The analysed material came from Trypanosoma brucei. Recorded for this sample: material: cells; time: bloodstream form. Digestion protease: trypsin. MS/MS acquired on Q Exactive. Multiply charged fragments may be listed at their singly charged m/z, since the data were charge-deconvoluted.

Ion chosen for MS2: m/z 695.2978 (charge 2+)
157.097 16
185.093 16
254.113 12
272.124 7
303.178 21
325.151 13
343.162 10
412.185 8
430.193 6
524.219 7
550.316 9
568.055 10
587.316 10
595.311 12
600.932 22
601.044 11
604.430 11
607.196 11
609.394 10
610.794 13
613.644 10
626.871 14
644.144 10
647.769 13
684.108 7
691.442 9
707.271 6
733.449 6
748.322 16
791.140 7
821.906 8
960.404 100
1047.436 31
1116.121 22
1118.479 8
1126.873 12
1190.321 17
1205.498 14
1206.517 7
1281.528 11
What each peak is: 960.404 y9 | 1047.436 y10 | 303.178 y3 | 185.093 b2 | 748.322 y7 | 157.097 a2 | 1205.498 y12 | 325.151 b4-H2O | 254.113 b3-H2O | 343.162 b4 | 1118.479 y11 | 412.185 b5-H2O | 272.124 b3 | 524.219 y10++ | 430.193 b5
Match: SPSASPDNESDGAR
Reliability: 90%
PTMs: none; Monoisotopic mass: 1388.5804 Da; Backbone bonds with an ion: 6 of 13; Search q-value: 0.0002; Protein match: T. brucei spp.-specific protein (Tb10.70.6130, Q38C65); Location: 167-180; Precursor neutral mass: 1388.581 Da; Stretches of unproven order: S1-P2, P6-D7, N8-D11, G12-R14